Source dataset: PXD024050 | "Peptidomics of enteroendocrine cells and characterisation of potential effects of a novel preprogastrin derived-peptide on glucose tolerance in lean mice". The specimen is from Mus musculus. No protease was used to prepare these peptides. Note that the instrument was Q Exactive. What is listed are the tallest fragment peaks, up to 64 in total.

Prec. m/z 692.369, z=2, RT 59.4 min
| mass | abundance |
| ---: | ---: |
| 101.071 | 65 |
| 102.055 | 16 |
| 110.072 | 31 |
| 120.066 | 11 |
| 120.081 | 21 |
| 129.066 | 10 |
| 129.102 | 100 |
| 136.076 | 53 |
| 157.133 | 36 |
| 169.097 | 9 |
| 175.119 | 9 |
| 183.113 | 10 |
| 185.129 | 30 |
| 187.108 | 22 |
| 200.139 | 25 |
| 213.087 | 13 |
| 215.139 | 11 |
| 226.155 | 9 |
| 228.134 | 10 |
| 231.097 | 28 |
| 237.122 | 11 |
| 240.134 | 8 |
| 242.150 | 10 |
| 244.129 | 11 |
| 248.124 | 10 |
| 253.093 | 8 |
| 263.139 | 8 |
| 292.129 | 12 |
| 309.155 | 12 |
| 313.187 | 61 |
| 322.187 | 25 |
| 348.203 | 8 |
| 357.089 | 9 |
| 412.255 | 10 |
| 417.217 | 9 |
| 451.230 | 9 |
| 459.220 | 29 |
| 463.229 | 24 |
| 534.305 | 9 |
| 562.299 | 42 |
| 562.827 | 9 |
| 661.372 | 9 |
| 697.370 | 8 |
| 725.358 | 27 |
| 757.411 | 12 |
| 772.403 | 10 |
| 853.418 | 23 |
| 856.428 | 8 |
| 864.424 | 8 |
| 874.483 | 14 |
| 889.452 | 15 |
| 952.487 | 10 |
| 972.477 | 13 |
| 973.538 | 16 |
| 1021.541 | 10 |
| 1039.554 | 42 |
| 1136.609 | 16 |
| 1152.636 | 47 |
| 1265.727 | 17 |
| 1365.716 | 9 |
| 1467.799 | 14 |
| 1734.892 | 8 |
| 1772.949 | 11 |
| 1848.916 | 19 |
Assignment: ALQVPIHDVYQT
P(correct): 0.99
Lower-ranked matches: none found
Modified residues: none
Molecular formula: C63H98N16O19
Monoisotopic mass: 1382.7194 Da
Explained intensity: 42%
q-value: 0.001
Protein: RNA-binding protein 47 (Rbm47, Q91WT8)
Position in protein: 578-589
Species: Mus musculus
Matched peaks: {"101.071": "immonium Q", "102.055": "y1-H2O", "110.072": "immonium H", "120.066": "y1", "136.076": "immonium Y", "157.133": "a2", "185.129": "b2", "231.097": "y2-NH3", "248.124": "y2", "313.187": "b3", "348.203": "internal PIH", "412.255": "b4", "463.229": "internal PIHD", "562.299": "internal PIHDV", "725.358": "internal PIHDVY", "874.483": "b8", "972.477": "y8", "973.538": "b9", "1136.609": "b10"}